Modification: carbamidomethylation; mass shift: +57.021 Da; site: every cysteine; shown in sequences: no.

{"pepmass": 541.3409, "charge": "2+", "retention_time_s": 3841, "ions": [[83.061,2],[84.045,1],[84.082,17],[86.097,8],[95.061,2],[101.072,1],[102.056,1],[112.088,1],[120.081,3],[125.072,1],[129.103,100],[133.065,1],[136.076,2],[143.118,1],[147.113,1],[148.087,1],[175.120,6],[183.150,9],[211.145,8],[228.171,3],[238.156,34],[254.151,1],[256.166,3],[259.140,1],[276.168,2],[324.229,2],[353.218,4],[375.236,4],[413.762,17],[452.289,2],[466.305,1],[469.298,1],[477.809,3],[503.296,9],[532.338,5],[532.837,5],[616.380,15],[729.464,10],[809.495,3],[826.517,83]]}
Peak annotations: 175.12 y1+, 276.17 y2+, 375.24 y3+, 503.30 y4+, 616.38 y5+, 729.46 y6+, 826.52 y7+, 413.76 y7++, 477.81 y8++, 256.17 b2+, 353.22 b3+, 466.31 b4+, 259.14 y2-NH3+, 809.50 y7-NH3+, 469.30 y8-NH3++, 238.16 b2-H2O+, 228.17 a2+, 532.34 prec-H2O++, 183.15 internal-PL-CO, 211.15 internal-PL, 324.23 internal-PLL, 452.29 internal-PLLQ, 84.05 immonium Q-NH3, 84.08 immonium K-NH3, 86.10 immonium L/I, 101.07 immonium Q, 112.09 immonium R-NH3, 532.84 prec-H2O++ isotope
Call: (fo)-VKPLLQVTR, probability 90%
Observed mass: 1080.667 Da
Order not fixed by the main ion series: none

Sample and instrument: Organisms in this study: Homo sapiens and Mus musculus. Sample details: material: cortex; genotype: wild type; treatment: immunoprecipitation with anti-CUL3; time: adult; extract: immunoprecipitate. The digestion used trypsin. MS/MS on Q Exactive, fragmentation by HCD.